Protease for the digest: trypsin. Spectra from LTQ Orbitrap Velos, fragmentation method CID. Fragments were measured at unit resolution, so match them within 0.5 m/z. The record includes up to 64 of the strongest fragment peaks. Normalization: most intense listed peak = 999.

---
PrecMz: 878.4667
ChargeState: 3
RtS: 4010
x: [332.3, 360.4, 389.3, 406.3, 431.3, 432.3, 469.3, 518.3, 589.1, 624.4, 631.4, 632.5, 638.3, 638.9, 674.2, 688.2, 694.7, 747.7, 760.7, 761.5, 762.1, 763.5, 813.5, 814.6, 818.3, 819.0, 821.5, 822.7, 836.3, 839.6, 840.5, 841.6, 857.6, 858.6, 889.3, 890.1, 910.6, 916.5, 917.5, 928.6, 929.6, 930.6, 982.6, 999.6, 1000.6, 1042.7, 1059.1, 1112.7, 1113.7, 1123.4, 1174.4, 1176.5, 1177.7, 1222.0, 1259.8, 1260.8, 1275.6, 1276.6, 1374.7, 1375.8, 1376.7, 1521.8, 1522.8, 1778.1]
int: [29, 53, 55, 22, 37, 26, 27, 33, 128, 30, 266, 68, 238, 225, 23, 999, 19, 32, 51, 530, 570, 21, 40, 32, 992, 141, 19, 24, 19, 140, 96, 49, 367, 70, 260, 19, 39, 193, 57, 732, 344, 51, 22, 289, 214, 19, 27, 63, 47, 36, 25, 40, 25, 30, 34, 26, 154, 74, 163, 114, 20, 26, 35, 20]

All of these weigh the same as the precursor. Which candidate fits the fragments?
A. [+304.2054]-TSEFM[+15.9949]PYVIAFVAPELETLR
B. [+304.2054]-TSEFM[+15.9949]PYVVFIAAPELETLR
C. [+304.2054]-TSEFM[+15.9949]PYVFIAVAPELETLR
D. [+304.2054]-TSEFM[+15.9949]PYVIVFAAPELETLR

B. Totals of matched b and y ions: 11 for A, 15 for B, 10 for C and 11 for D.

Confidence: near certain
Fragment ions: b9++ (688.2), b11++ (818.3), y8 (928.6), b10++ (761.5), y7 (857.6), y8 isotope (929.6), y9 (999.6), y5 (631.4), b13++ (889.3), b8++ (638.3), y9 isotope (1000.6), b5 (916.5), b9 (1374.7), b8 (1275.6), y7-H2O (839.6), b7++ (589.1), b9 isotope (1375.8), y7-H2O isotope (840.5), b8 isotope (1276.6), y7 isotope (858.6), y5 isotope (632.5), y10 (1112.7), b5 isotope (917.5), y3 (389.3), y10 isotope (1113.7), b7 (1176.5), y8-H2O (910.6), b17++ (1123.4), y11 (1259.8), y4 (518.3), b10 (1521.8), y11 isotope (1260.8), b7 isotope (1177.7), y9-NH3 (982.6), b1 (406.3)